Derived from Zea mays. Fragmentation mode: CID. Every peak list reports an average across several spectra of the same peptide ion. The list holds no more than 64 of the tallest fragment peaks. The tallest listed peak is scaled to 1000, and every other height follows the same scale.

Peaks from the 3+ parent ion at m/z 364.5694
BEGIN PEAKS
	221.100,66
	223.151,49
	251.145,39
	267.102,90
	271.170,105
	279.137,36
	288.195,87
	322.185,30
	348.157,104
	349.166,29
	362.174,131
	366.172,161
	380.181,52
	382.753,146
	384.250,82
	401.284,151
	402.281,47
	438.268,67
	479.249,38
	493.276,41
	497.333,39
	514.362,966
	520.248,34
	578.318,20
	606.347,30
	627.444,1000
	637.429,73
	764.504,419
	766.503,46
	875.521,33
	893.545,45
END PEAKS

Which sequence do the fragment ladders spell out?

The precursor at m/z 364.5694 with charge 3+ has a neutral mass of 1090.686 Da.

y series, read from the C-terminus, beginning at water plus a proton (19.018):
y2 288.195: +269.177 = a gap that fits L/I + R (order open)
y3 401.284: +113.089 = L/I
y4 514.362: +113.078 = L/I
y5 627.444: +113.082 = L/I
y6 764.504: +137.060 = H
y7 893.545: +129.041 = E
Subtract the last y ion from the whole peptide (MH+): 198.15 = a mass that would fit V + V

Reading, N- to C-terminus: <198.15>EHLLL<269.177> (unresolved stretches are given as masses). Leu and Ile weigh the same, so both are written L.

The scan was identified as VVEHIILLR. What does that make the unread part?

The gap of 198.15 is VV, calculated 198.137.
The gap of 269.177 is LR, calculated 269.185.
The peptide's calculated mass is 1090.686 Da.

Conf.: almost certain, 99%
Ions assigned: 288.195 y2, 401.284 y3, 514.362 y4, 627.444 y5, 764.504 y6, 382.753 y6(2+), 893.545 y7, 578.318 b5, 271.170 y2-NH3, 384.250 y3-NH3, 497.333 y4-NH3, 875.521 y7-H2O, 438.268 y7-H2O(2+), 223.151 int. HI-CO, 251.145 int. HI, 267.102 int. EH, 348.157 int. VEH-H2O, 362.174 int. EHI-H2O, 366.172 int. VEH, 380.181 int. EHI, 479.249 int. VEHI, 349.166 int. VEH-H2O iso1, 402.281 y3 iso1